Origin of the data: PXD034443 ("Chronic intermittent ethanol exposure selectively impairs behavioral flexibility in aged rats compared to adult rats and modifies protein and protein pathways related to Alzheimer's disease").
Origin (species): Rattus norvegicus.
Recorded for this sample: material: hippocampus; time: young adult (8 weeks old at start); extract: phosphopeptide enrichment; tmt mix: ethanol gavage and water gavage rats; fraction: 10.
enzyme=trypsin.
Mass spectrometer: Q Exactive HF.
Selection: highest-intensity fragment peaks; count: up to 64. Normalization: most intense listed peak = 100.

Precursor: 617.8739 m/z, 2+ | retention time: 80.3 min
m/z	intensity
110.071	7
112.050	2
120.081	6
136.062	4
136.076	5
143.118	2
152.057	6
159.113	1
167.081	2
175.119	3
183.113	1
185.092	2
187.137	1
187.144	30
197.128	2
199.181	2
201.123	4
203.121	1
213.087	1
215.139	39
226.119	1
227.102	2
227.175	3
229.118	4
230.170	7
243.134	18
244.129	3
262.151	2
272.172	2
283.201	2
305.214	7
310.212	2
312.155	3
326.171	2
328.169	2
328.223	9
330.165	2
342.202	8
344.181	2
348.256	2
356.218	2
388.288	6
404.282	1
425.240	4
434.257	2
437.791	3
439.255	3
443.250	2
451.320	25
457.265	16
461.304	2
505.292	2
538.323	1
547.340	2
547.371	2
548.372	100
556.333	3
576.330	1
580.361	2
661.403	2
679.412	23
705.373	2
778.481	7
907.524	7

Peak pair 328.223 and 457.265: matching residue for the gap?
Peak-to-peak difference 129.042; matches glutamate (E), residue mass 129.043.

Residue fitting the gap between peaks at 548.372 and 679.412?
The gap amounts to 131.040; the matching residue is methionine (M) at residue mass 131.040.

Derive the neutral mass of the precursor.
Neutral mass = 2 × (m/z − 1.00728) = 1233.733 Da.

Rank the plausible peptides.
TLIEVMPK(tmtpro) (almost certain)

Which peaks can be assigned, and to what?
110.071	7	?
112.050	2	?
120.081	6	?
136.062	4	?
136.076	5	?
143.118	2	?
152.057	6	?
159.113	1	?
167.081	2	?
175.119	3	?
183.113	1	?
185.092	2	?
187.137	1	?
187.144	30	a2
197.128	2	b2-H2O
199.181	2	int. LI-CO
201.123	4	int. EV-CO
203.121	1	?
213.087	1	?
215.139	39	b2
226.119	1	?
227.102	2	?
227.175	3	int. LI
229.118	4	int. EV
230.170	7	?
243.134	18	int. IE
244.129	3	?
262.151	2	?
272.172	2	?
283.201	2	?
305.214	7	intact tag
310.212	2	b3-H2O
312.155	3	?
326.171	2	?
328.169	2	int. VMP
328.223	9	b3
330.165	2	?
342.202	8	int. IEV
344.181	2	?
348.256	2	?
356.218	2	int. LIE
388.288	6	?
404.282	1	?
425.240	4	?
434.257	2	?
437.791	3	?
439.255	3	b4-H2O
443.250	2	?
451.320	25	y1
457.265	16	b4
461.304	2	?
505.292	2	?
538.323	1	b5-H2O
547.340	2	?
547.371	2	?
548.372	100	y2
556.333	3	b5
576.330	1	?
580.361	2	?
661.403	2	y3-H2O
679.412	23	y3
705.373	2	?
778.481	7	y4
907.524	7	y5